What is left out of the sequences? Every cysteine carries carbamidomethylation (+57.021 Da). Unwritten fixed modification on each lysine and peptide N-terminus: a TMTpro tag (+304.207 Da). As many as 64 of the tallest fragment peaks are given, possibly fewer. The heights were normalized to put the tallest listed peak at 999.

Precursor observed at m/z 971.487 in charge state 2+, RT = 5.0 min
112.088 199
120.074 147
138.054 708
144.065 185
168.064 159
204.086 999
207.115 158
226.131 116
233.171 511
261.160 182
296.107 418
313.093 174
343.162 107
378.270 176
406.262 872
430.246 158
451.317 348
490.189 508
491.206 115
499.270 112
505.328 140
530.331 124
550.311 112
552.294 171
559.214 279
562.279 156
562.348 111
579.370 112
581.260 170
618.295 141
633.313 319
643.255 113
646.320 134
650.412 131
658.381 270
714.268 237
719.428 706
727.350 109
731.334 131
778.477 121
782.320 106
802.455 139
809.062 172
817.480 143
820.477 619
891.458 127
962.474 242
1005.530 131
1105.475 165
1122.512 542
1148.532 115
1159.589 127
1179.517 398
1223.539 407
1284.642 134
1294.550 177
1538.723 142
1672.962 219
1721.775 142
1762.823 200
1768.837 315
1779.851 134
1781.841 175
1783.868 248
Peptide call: TVVDTPGYGDAINCR (0.85)
PTMs: only the fixed ones; Elemental formula: C76[13C]7H133N21[15N]2O28S; Calculated mass: 1940.9587 Da; Explained intensity: 30%; Protein: Septin-2 (SEPTIN2, Q15019); Position in protein: 98-112; Precursor neutral mass: 1940.959 Da
Fragment matches: imm(R-NH3) at 112.088, a1 at 378.270, b1 at 406.262, b2 at 505.328, y4 at 562.279, y5 at 633.313, b4 at 719.428, b5-H2O at 802.455, b5 at 820.477, prec-H2O++ at 962.474, y10-NH3 at 1105.475, y10 at 1122.512, y11 at 1223.539

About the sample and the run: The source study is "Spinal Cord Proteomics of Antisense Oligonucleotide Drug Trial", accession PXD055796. Sample: Homo sapiens. Sample details: run type: fraction series; material: spinal cord tissue; extract: high-pH reversed-phase peptide fraction; fraction: 60. The peptides result from digestion with trypsin. Tandem mass spectra were obtained on Orbitrap Astral by means of HCD fragmentation.